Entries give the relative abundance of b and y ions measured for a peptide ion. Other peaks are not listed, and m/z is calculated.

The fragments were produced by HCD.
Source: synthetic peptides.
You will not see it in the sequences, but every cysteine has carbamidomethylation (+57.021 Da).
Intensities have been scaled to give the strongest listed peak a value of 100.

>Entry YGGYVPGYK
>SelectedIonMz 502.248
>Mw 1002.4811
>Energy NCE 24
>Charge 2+
* 147.113  12 = y1
* 221.092  75 = b2
* 278.114  24 = b3
* 310.176  2 = y2
* 367.198  5 = y3
* 392.205  4 = y7^2
* 420.716  3 = y8^2
* 441.177  17 = b4
* 464.250  100 = y4
* 540.245  17 = b5
* 563.319  38 = y5
* 694.320  3 = b7
* 726.382  13 = y6
* 783.404  66 = y7
* 840.425  95 = y8
* 857.383  3 = b8

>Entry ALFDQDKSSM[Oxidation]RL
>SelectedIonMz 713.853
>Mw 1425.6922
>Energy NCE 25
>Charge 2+
* 185.128  17 = b2
* 447.224  16 = b4
* 490.745  24 = y8^2
* 548.259  26 = y9^2
* 609.302  32 = y5
* 621.793  100 = y10^2
* 648.306  16 = b11^2
* 678.335  27 = y11^2
* 690.309  11 = b6
* 737.397  29 = y6
* 852.424  14 = y7
* 980.483  26 = y8
* 1095.510  15 = y9

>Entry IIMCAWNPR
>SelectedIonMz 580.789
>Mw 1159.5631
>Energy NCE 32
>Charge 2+
* 175.119  5 = y1
* 227.175  35 = b2
* 272.172  13 = y2
* 358.216  2 = b3
* 386.215  9 = y3
* 402.185  6 = y6^2
* 467.705  8 = y7^2
* 524.247  1 = y8^2
* 572.294  20 = y4
* 643.331  33 = y5
* 803.362  48 = y6
* 934.402  100 = y7
* 1047.486  11 = y8

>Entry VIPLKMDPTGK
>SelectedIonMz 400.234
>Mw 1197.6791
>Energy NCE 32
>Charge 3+
* 147.113  9 = y1
* 201.621  3 = y4^2
* 204.134  29 = y2
* 213.160  18 = b2
* 305.182  14 = y3
* 388.702  8 = y7^2
* 402.235  100 = y4
* 445.244  6 = y8^2
* 493.771  18 = y9^2
* 517.262  13 = y5
* 648.302  34 = y6
* 776.397  45 = y7
* 889.481  19 = y8
* 986.534  1 = y9

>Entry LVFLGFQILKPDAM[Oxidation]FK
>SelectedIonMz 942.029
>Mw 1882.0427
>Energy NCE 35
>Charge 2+
* 147.113  18 = y1
* 213.160  100 = b2
* 294.181  18 = y2
* 360.228  60 = b3
* 441.217  6 = y3
* 473.312  4 = b4
* 512.254  16 = y4
* 530.334  9 = b5
* 677.402  6 = b6
* 724.333  61 = y6
* 762.418  5 = y13^2
* 805.461  9 = b7
* 835.952  6 = y14^2
* 852.428  24 = y7
* 918.545  6 = b8
* 965.512  17 = y8
* 1078.597  13 = y9
* 1206.655  9 = y10
* 1353.724  6 = y11
* 1410.745  9 = y12

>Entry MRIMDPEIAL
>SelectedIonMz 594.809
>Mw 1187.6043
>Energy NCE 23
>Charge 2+
* 132.102  13 = y1
* 203.139  53 = y2
* 288.149  1 = b2
* 316.223  5 = y3
* 372.680  3 = b6^2
* 437.202  17 = b7^2
* 493.744  60 = b8^2
* 529.262  46 = b9^2
* 532.273  4 = b4
* 542.318  6 = y5
* 647.300  19 = b5
* 657.345  1 = y6
* 744.353  1 = b6
* 873.396  100 = b7
* 986.480  87 = b8
* 1057.517  22 = b9

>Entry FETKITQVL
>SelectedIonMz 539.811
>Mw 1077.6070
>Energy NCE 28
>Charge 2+
* 132.102  43 = y1
* 231.170  34 = y2
* 277.118  43 = b2
* 359.229  2 = y3
* 378.166  5 = b3
* 424.729  28 = b7^2
* 460.277  15 = y4
* 474.263  11 = b8^2
* 506.261  6 = b4
* 619.345  16 = b5
* 720.393  12 = b6
* 802.503  39 = y7
* 848.451  100 = b7
* 931.546  9 = y8
* 947.520  29 = b8

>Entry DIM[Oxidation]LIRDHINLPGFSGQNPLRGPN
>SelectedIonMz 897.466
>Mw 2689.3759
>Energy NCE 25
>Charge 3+
* 133.061  1 = y1
* 229.118  3 = b2
* 230.114  3 = y2
* 287.135  9 = y3
* 376.154  4 = b3
* 443.236  4 = y4
* 489.238  1 = b4
* 505.758  11 = b8^2
* 520.268  1 = y10^2
* 562.300  12 = b9^2
* 593.802  1 = y11^2
* 619.322  55 = b10^2
* 653.373  17 = y6
* 670.839  64 = y13^2
* 675.864  75 = b11^2
* 724.390  7 = b12^2
* 727.381  8 = y14^2
* 752.901  7 = b13^2
* 767.416  8 = y7
* 784.402  3 = y15^2
* 826.435  13 = b14^2
* 840.944  3 = y16^2
* 869.951  7 = b15^2
* 873.450  2 = b7
* 895.474  2 = y8
* 898.462  100 = b16^2
* 909.474  2 = y17^2
* 952.496  11 = y9
* 962.491  6 = b17^2
* 1010.509  7 = b8
* 1019.512  11 = b18^2
* 1039.528  10 = y10
* 1045.038  3 = y19^2
* 1123.593  3 = b9
* 1124.581  3 = b20^2
* 1158.122  1 = y21^2
* 1186.596  1 = y11
* 1202.631  3 = b21^2
* 1231.142  1 = b22^2
* 1231.640  3 = y22^2
* 1237.636  2 = b10
* 1243.618  3 = y12
* 1279.668  1 = b23^2
* 1340.671  17 = y13
* 1350.720  7 = b11

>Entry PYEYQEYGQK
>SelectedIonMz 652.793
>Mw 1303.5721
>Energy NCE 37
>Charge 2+
* 147.113  37 = y1
* 261.123  92 = b2
* 275.171  7 = y2
* 332.193  75 = y3
* 390.166  63 = b3
* 495.256  100 = y4
* 553.229  15 = b4
* 624.299  42 = y5
* 681.288  5 = b5
* 752.357  16 = y6
* 810.330  6 = b6
* 915.421  47 = y7
* 1044.463  39 = y8
* 1207.527  29 = y9

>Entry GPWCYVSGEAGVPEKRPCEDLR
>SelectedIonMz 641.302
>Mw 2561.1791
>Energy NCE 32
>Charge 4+
* 155.081  10 = b2
* 175.119  4 = y1
* 288.203  51 = y2
* 341.161  8 = b3
* 433.887  25 = y10^3
* 501.191  4 = b4
* 509.596  2 = y13^3
* 537.280  14 = y8^2
* 571.618  2 = y15^3
* 600.628  3 = y16^3
* 601.801  4 = y9^2
* 624.302  1 = b17^3
* 633.651  1 = y17^3
* 650.327  100 = y10^2
* 664.255  6 = b5
* 688.006  1 = y18^3
* 699.862  4 = y11^2
* 728.372  29 = y12^2
* 741.349  2 = y19^3
* 763.323  7 = b6
* 763.891  19 = y13^2
* 789.356  3 = y6
* 828.412  5 = y14^2
* 850.355  2 = b7
* 856.923  10 = y15^2
* 900.439  24 = y16^2
* 907.377  3 = b8
* 949.973  7 = y17^2
* 1031.505  4 = y18^2
* 1036.419  4 = b9
* 1111.520  2 = y19^2
* 1164.478  5 = b11

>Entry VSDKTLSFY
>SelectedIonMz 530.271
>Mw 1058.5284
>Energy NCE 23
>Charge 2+
* 182.081  100 = y1
* 187.108  24 = b2
* 302.135  2 = b3
* 329.150  35 = y2
* 366.200  2 = b7^2
* 416.182  8 = y3
* 430.230  3 = b4
* 437.221  1 = y7^2
* 439.735  7 = b8^2
* 480.737  2 = y8^2
* 529.266  1 = y4
* 531.277  2 = b5
* 630.313  2 = y5
* 644.361  12 = b6
* 731.393  28 = b7
* 758.408  3 = y6
* 873.435  26 = y7
* 878.462  47 = b8
* 960.467  31 = y8

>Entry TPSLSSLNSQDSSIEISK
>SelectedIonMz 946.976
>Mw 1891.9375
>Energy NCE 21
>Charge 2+
* 199.108  12 = b2
* 234.145  69 = y2
* 286.140  9 = b3
* 347.229  22 = y3
* 399.224  20 = b4
* 476.271  43 = y4
* 486.256  37 = b5
* 573.288  10 = b6
* 686.372  24 = b7
* 763.420  22 = y7
* 800.415  23 = b8
* 804.410  13 = y15^2
* 847.926  37 = y16^2
* 878.447  23 = y8
* 887.447  16 = b9
* 896.452  46 = y17^2
* 1006.505  23 = y9
* 1015.505  15 = b10
* 1093.537  55 = y10
* 1130.532  22 = b11
* 1207.580  100 = y11
* 1320.664  35 = y12
* 1407.696  49 = y13
* 1417.681  18 = b14
* 1494.728  66 = y14
* 1546.723  23 = b15
* 1607.812  13 = y15
* 1659.807  32 = b16
* 1694.844  16 = y16

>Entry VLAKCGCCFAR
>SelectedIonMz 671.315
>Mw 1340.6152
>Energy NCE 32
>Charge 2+
* 175.119  17 = y1
* 213.160  33 = b2
* 465.673  4 = y7^2
* 529.720  32 = y8^2
* 553.255  4 = y4
* 565.239  38 = y9^2
* 621.781  21 = y10^2
* 713.286  5 = y5
* 770.307  32 = y6
* 930.338  100 = y7
* 1058.433  27 = y8
* 1129.470  45 = y9

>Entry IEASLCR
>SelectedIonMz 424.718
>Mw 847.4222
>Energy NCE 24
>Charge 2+
* 175.119  2 = y1
* 243.134  38 = b2
* 268.136  1 = y4^2
* 303.655  1 = y5^2
* 314.171  4 = b3
* 335.150  4 = y2
* 368.176  1 = y6^2
* 401.203  1 = b4
* 448.234  4 = y3
* 535.266  16 = y4
* 606.303  100 = y5
* 735.345  39 = y6